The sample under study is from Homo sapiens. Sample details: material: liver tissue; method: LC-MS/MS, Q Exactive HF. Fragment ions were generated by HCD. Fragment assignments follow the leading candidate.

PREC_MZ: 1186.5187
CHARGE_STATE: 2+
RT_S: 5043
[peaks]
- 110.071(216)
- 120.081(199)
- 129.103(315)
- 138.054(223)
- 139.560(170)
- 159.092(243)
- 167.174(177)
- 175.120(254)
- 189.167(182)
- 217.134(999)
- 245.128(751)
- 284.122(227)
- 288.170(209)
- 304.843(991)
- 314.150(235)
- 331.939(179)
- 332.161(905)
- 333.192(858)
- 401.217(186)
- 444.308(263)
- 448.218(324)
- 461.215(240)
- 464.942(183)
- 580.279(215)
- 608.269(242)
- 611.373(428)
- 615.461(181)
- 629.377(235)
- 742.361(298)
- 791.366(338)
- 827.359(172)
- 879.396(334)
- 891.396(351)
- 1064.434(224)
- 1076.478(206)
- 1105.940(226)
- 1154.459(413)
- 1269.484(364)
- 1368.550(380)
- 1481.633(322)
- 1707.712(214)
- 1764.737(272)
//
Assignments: y2 333.192 | y3 448.218 | y7 879.396 | y9 1154.459 | y10 1269.484 | y11 1368.550 | y12 1481.633 | y14 1707.712 | y15 1764.737 | y18++ 1064.434 | b2 245.128 | b3 332.161 | b5 608.269 | b8 891.396 | y1-H2O 129.103 | b3-H2O 314.150 | b4-H2O 461.215 | a2 217.134 | a5 580.279 | int(EGP) 284.122 | F immonium 120.081 | W immonium 159.092
Candidates, best first:
1) PFSFEGPEIVDC[Carbamidomethyl]DGC[Carbamidomethyl]TIDWK, probability 0.99
Modified residues: carbamidomethylation on C12 and carbamidomethylation on C15; Elemental formula: C105H150N24O35S2; Mass error: +3.9 ppm; Intensity explained: 62%; Backbone bonds with an ion: 11 of 19; Source protein: Nucleosome assembly protein 1-like 4 (NAP1L4, Q99733); Neutral mass: 2371.023 Da